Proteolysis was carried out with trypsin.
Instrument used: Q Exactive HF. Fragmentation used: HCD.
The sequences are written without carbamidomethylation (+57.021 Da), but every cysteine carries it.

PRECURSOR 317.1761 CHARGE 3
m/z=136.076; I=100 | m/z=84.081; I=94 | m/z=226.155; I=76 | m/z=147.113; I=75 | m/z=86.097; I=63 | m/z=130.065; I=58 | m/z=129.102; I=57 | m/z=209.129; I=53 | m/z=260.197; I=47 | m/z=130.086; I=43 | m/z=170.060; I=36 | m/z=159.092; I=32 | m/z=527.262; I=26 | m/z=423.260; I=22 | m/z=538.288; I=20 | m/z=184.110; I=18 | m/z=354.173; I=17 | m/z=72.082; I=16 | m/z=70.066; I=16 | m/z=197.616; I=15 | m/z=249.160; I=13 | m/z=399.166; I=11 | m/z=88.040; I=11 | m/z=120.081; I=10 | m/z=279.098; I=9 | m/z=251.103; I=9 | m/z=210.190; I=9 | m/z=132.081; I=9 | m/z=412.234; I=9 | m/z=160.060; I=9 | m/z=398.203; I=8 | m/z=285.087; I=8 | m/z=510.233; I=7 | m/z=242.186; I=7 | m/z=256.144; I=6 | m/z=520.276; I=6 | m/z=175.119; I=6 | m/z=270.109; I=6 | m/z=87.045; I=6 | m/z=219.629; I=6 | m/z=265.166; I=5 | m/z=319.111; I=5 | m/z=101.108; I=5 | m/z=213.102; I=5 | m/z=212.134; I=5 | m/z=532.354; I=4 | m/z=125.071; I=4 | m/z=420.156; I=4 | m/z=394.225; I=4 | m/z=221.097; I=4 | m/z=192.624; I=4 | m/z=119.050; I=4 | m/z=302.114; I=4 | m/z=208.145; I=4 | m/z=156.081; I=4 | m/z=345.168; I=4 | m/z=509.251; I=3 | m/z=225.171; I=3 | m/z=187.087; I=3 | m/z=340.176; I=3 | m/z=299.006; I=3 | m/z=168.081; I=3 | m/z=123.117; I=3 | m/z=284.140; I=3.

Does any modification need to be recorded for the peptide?
No modifications to list.

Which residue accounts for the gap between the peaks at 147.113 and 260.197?
The interval measures 113.084 and matches leucine or isoleucine (L/I), residue mass 113.084.

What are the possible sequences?
KPWDYLK (0.99)

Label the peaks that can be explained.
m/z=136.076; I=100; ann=imm Y | m/z=84.081; I=94; ann=imm K-NH3 | m/z=226.155; I=76; ann=b2+ | m/z=147.113; I=75; ann=y1+ | m/z=86.097; I=63; ann=imm L/I | m/z=130.065; I=58; ann=unknown | m/z=129.102; I=57; ann=y1-H2O+ | m/z=209.129; I=53; ann=b2-NH3+ | m/z=260.197; I=47; ann=y2+ | m/z=130.086; I=43; ann=y1-NH3+ | m/z=170.060; I=36; ann=unknown | m/z=159.092; I=32; ann=imm W | m/z=527.262; I=26; ann=b4+ | m/z=423.260; I=22; ann=y3+ | m/z=538.288; I=20; ann=y4+ | m/z=184.110; I=18; ann=unknown | m/z=354.173; I=17; ann=y5-NH3++ | m/z=72.082; I=16; ann=unknown | m/z=70.066; I=16; ann=imm P | m/z=197.616; I=15; ann=b3-H2O++ | m/z=249.160; I=13; ann=unknown | m/z=399.166; I=11; ann=int PWD | m/z=88.040; I=11; ann=imm D | m/z=120.081; I=10; ann=unknown | m/z=279.098; I=9; ann=int DY | m/z=251.103; I=9; ann=int DY-CO | m/z=210.190; I=9; ann=unknown | m/z=132.081; I=9; ann=unknown | m/z=412.234; I=9; ann=b3+ | m/z=160.060; I=9; ann=unknown | m/z=398.203; I=8; ann=unknown | m/z=285.087; I=8; ann=unknown | m/z=510.233; I=7; ann=b4-NH3+ | m/z=242.186; I=7; ann=y2-H2O+ | m/z=256.144; I=6; ann=int PW-CO | m/z=520.276; I=6; ann=y4-H2O+ | m/z=175.119; I=6; ann=unknown | m/z=270.109; I=6; ann=unknown | m/z=87.045; I=6; ann=unknown | m/z=219.629; I=6; ann=unknown | m/z=265.166; I=5; ann=unknown | m/z=319.111; I=5; ann=unknown | m/z=101.108; I=5; ann=a1+ | m/z=213.102; I=5; ann=unknown | m/z=212.134; I=5; ann=y3++ | m/z=532.354; I=4; ann=unknown | m/z=125.071; I=4; ann=unknown | m/z=420.156; I=4; ann=unknown | m/z=394.225; I=4; ann=b3-H2O+ | m/z=221.097; I=4; ann=unknown | m/z=192.624; I=4; ann=unknown | m/z=119.050; I=4; ann=unknown | m/z=302.114; I=4; ann=int WD | m/z=208.145; I=4; ann=b2-H2O+ | m/z=156.081; I=4; ann=unknown | m/z=345.168; I=4; ann=unknown | m/z=509.251; I=3; ann=b4-H2O+ | m/z=225.171; I=3; ann=unknown | m/z=187.087; I=3; ann=unknown | m/z=340.176; I=3; ann=unknown | m/z=299.006; I=3; ann=unknown | m/z=168.081; I=3; ann=unknown | m/z=123.117; I=3; ann=unknown | m/z=284.140; I=3; ann=int PW.

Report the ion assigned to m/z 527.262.
Ion: b4+. m/z: 527.262. Corresponds to the first 4 residues (KPWD), charge 1+.

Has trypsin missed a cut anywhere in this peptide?
No site was missed.

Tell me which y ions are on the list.
y1, y2, y3 and y4.